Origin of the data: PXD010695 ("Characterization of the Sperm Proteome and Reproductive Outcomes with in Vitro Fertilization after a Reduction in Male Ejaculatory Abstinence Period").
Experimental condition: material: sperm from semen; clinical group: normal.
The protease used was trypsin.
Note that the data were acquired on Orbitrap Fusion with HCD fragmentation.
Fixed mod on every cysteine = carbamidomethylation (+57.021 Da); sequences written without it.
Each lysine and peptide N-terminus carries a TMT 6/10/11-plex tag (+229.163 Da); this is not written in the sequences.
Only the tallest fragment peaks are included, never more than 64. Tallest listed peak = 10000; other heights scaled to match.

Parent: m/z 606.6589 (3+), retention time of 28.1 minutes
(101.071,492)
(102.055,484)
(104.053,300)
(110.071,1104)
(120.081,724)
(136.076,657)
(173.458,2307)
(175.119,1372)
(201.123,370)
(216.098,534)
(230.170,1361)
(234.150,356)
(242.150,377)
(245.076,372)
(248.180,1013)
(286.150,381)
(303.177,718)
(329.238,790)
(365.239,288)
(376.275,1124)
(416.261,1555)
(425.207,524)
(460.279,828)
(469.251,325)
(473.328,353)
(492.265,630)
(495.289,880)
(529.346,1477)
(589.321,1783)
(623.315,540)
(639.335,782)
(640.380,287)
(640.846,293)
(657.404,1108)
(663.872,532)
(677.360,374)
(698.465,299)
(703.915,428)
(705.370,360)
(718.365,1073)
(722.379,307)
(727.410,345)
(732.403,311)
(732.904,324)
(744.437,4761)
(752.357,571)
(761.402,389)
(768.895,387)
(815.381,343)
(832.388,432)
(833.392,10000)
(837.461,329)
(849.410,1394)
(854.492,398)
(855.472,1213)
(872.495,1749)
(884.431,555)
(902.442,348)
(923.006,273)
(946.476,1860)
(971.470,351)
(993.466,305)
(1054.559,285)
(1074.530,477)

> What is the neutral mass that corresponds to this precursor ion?
Mass (neutral) 1816.955 Da, computed as (m/z − 1.00728) × 3.

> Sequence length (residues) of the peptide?
Peptide length = 13 residues.

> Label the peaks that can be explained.
833.392,b5
744.437,y6
946.476,b6
589.321,b3
872.495,y7
416.261,y3
529.346,y4
175.119,y1
230.170,whole tag
855.472,y7-NH3
657.404,y5
718.365,b4
460.279,b2
329.238,b1
303.177,y2
216.098,QS internal
101.071,imm. Q
102.055,imm. E
1074.530,b7
854.492,y7-H2O
286.150,y2-NH3
242.150,LQ internal
245.076,ED internal
727.410,y6-NH3
815.381,b5-H2O
104.053,imm. M
640.380,y5-NH3

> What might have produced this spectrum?
1. VMEEDLQSQLLQR [99%]